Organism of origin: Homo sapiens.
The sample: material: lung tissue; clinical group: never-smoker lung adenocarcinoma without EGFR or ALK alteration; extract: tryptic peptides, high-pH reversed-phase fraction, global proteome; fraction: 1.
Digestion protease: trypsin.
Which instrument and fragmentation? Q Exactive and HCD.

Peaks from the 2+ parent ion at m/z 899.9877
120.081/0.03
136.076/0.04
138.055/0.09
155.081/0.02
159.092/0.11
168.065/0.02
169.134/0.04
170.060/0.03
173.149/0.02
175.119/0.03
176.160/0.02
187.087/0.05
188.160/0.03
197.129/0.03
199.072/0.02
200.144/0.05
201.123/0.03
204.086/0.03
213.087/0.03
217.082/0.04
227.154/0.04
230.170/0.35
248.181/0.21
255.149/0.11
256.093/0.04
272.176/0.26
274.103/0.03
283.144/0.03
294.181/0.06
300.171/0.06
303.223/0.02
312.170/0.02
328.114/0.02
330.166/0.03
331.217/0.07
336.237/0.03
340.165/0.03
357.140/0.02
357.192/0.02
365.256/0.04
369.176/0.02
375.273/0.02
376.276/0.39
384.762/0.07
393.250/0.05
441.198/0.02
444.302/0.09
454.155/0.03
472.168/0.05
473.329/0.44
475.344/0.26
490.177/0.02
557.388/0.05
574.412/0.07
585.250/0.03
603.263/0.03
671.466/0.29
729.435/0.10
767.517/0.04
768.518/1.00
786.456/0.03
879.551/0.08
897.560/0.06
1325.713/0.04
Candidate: WIGSETDLEPPVVK(+229.16) (prob. 90%)
Molecular formula: C80[13C]4H132N17[15N]O25; Mass error: -5.9 ppm; Bonds covered: 8 of 13; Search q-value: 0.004; Source protein: Protein phosphatase 1 regulatory subunit 12A (PPP1R12A, O14974); Residues: 17-30; Precursor neutral mass: 1797.961 Da; Residues the ladder does not order: W1-I2, S4-L8
Interpreted peaks: 376.276 (y1 +K(+229.16)) | 475.344 (y2 +V) | 574.412 (y3 +V) | 671.466 (y4 +P) | 768.518 (y5 +P) | 897.560 (y6 +E) | 300.171 (b2 +WI) | 357.192 (b3 +G) | 557.388 (y3-NH3) | 879.551 (y6-H2O) | 272.176 (a2) | 169.134 (internal PV-CO) | 197.129 (internal PV) | 199.072 (internal SE-H2O) | 217.082 (internal SE) | 256.093 (internal GSE-H2O) | 274.103 (internal GSE) | 294.181 (internal PPV) | 330.166 (internal TDL) | 393.250 (internal PPVV) | 159.092 (imm(W)) | 230.170 (tag ion)